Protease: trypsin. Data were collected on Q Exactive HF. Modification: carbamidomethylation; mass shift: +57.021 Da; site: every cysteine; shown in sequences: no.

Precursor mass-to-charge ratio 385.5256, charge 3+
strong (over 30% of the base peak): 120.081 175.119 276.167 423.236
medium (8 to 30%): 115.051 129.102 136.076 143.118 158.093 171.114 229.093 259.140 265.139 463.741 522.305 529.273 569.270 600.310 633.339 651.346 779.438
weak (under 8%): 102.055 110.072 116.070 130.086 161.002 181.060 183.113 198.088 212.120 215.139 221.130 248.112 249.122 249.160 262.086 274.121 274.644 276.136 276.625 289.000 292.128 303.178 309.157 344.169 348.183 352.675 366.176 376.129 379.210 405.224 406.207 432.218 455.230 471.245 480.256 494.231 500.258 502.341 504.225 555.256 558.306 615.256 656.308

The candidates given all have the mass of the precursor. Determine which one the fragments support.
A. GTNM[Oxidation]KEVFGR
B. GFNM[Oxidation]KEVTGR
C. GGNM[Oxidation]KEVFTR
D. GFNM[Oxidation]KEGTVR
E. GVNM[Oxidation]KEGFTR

Candidate C: GGNM[Oxidation]KEVFTR. Matched b and y ion counts: 2 for A, 1 for B, 12 for C, 1 for D and 5 for E.

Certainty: 99%
Explained peaks: 423.236 y3+; 175.119 y1+; 120.081 immonium F; 276.167 y2+; 522.305 y4+; 651.346 y5+; 115.051 b2+; 259.140 y2-NH3+; 779.438 y6+; 633.339 y5-H2O+; 158.093 y1-NH3+; 569.270 b6-CH4SO+; 463.741 y7++; 229.093 b3+; 276.136 internal M[Oxidation]K; 212.120 y3++; 102.055 immonium E; 406.207 y3-NH3+; 262.086 internal NM[Oxidation]; 221.130 internal FT-CO; 405.224 y3-H2O+; 376.129 b4+; 615.256 b6-H2O+; 249.122 internal FT; 455.230 y7-NH3++; 504.225 b5+